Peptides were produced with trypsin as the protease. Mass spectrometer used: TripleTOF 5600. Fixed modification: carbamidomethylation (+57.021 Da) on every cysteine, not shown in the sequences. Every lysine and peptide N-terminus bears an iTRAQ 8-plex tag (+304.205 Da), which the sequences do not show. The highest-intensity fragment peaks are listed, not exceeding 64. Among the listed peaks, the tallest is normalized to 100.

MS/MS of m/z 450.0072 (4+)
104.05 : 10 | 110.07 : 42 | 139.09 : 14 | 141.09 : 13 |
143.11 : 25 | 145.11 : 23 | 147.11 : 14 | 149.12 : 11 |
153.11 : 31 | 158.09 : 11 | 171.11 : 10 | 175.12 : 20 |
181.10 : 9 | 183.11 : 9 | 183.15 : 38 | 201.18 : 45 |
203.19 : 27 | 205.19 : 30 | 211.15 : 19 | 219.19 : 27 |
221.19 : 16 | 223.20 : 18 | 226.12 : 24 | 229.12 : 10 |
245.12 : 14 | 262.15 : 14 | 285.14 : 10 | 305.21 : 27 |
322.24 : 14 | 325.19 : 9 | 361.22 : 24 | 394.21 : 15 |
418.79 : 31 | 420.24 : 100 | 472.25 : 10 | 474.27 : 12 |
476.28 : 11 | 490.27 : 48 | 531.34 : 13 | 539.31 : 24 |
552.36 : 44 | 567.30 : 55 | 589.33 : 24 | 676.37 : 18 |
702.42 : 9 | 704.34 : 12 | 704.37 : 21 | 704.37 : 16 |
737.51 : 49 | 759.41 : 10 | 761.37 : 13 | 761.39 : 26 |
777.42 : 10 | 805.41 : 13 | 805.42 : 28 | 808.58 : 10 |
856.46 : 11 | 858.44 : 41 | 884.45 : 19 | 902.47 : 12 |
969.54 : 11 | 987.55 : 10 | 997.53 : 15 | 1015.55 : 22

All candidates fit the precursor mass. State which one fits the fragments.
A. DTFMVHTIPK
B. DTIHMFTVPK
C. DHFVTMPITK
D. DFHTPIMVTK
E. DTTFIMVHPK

Choice D, DFHTPIMVTK. Matched b and y ions by option: 1 for A, 2 for B, 3 for C, 7 for D and 1 for E.

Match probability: 0.99
Fragment matches:
* 104.05 = imm. M
* 110.07 = imm. H
* 305.21 = whole tag
* 394.21 = b4-18^2
* 420.24 = b1
* 539.31 = a2
* 552.36 = y2
* 567.30 = b2
* 676.37 = a3
* 704.37 = b3
* 777.42 = a4
* 805.42 = b4
* 884.45 = b5-18
* 902.47 = b5
* 987.55 = a6
* 997.53 = b6-18
* 1015.55 = b6